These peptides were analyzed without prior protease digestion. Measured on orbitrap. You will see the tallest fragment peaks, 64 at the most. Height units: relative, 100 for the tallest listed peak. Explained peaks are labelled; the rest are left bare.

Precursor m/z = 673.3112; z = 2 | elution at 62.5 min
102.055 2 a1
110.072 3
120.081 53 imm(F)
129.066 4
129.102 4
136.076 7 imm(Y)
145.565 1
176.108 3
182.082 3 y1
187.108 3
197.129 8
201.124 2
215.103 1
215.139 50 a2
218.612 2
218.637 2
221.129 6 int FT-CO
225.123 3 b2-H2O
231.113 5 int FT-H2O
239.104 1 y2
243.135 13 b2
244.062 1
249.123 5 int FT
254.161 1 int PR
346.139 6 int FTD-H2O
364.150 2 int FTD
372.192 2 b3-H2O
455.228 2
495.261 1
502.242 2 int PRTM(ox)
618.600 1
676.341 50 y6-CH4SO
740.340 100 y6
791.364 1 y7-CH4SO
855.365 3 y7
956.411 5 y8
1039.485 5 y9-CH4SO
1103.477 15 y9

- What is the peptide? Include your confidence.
  EIFTDPRTM(ox)GY
Probability: 99%

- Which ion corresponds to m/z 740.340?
  At m/z 740.340: y6, corresponding to the last 6 residues (PRTMGY), charge 1+.

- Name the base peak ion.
  The annotation at m/z 740.340 is y6, which stands for the last 6 residues (PRTMGY), charge 1+.

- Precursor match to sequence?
  From the calculated m/z, 673.3083, an error of +4.3 ppm follows.